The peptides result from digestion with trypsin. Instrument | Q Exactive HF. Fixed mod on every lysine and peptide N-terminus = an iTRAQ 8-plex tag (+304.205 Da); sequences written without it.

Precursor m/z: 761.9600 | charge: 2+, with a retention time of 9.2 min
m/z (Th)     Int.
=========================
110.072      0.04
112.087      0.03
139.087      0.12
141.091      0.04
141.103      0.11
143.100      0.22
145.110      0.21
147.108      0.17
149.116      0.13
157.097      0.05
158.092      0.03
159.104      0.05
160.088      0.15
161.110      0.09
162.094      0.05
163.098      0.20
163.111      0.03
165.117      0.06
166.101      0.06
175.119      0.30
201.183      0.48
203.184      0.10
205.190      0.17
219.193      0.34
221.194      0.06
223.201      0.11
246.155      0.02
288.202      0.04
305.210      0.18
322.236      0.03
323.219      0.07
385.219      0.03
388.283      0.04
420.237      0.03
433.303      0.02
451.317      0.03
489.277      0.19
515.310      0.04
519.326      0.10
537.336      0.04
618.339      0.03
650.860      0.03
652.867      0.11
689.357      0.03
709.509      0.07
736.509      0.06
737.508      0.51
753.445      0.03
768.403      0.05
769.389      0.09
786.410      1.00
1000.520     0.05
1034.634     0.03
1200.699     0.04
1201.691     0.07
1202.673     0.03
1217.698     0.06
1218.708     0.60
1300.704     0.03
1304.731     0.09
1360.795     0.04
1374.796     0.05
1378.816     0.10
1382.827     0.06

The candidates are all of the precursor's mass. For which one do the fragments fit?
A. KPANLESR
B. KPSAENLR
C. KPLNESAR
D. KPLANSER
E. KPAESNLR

KPAESNLR, listed as E. Matched b and y fragment ions: 4 for A, 5 for B, 5 for C, 4 for D and 7 for E.

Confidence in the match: 99%
Labelled peaks:
mz,ion
175.12,y1
288.20,y2
489.28,y4
689.36,y6
786.41,y7
737.51,b1
1034.63,b4
158.09,y1-NH3
385.22,y3-NH3
768.40,y7-H2O
769.39,y7-NH3
1217.70,b6-H2O
709.51,a1
753.45,p-NH3 2+
112.09,imm(R-NH3)
305.21,tag ion